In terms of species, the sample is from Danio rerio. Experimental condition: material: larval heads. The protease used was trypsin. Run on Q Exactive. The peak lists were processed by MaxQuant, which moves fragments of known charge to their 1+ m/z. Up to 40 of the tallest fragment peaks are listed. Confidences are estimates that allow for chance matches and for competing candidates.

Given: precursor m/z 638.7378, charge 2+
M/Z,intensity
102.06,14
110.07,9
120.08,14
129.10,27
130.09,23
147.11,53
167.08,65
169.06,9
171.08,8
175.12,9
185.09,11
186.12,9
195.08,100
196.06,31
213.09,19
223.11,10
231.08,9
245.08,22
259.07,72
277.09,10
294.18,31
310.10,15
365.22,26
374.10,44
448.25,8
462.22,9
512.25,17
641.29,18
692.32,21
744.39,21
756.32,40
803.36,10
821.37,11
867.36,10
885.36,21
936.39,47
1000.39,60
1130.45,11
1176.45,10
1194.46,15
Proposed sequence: EM[Oxidation]DEDEM[Oxidation]AFK
Reliability: 0.99
Competing matches: none
PTMs: oxidation on M2 and oxidation on M7
Elemental formula: C51H77N11O23S2
Calculated monoisotopic mass: 1275.4635 Da
Bond coverage: 8 of 9
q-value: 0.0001
Source protein: Translation machinery-associated protein 7 (tma7, Q05AK9)
Location: 21-30
Organism: Danio rerio
Precursor neutral mass: 1275.461 Da
Assigned peaks:
102.06 → a1
120.08 → immonium F
129.10 → y1-H2O
130.09 → y1-NH3
147.11 → y1
213.09 → b2-CH4SO
245.08 → int DE
259.07 → b2-H2O
277.09 → b2
294.18 → y2
365.22 → y3
374.10 → b3-H2O
448.25 → y4-CH4SO
512.25 → y4
641.29 → y5
692.32 → y6-CH4SO
756.32 → y6
867.36 → y7-H2O
885.36 → y7
936.39 → y8-CH4SO
1000.39 → y8